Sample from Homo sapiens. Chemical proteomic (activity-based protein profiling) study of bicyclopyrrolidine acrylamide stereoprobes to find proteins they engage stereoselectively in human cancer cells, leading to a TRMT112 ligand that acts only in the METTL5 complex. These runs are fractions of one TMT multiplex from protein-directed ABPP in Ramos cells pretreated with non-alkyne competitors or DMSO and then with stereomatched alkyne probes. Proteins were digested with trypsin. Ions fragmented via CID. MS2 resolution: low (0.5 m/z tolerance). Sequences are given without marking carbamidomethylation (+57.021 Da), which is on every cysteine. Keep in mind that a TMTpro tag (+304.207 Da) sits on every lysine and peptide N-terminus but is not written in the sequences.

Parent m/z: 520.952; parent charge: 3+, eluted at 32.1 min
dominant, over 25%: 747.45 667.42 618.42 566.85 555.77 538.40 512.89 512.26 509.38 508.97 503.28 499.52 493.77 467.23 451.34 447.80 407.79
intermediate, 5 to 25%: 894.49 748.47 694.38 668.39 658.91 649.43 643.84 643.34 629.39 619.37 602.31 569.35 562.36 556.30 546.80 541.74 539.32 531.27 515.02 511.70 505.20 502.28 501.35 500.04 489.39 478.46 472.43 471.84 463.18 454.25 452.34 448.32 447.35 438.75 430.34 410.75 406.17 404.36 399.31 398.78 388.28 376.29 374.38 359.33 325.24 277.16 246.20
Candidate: ALEEM(+15.99)ESK (prob. 99%)
Modifications: oxidation on M5; Monoisotopic mass: 1559.8362 Da; Bonds covered: 7 of 7; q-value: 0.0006; Source protein: E3 ubiquitin-protein ligase RNF14 (RNF14, Q9UBS8); Species: Homo sapiens; Observed mass: 1559.834 Da; Order not fixed by the main ion series: none
Fragment assignments:
b4 2+	374.38
b1	376.29
y4 2+	407.79
b5 2+	447.80
y1	451.34
y1 M+1	452.34
y5 2+	472.43
b2	489.39
b6-H2O 2+	503.28
b6 2+	512.26
parent-H2O 3+	515.02
y2	538.40
y2 M+1	539.32
b7-H2O 2+	546.80
b7 2+	555.77
b3	618.42
b3 M+1	619.37
y3-H2O	649.43
y3	667.42
y3 M+1	668.39
b4	747.45
b4 M+1	748.47
b5	894.49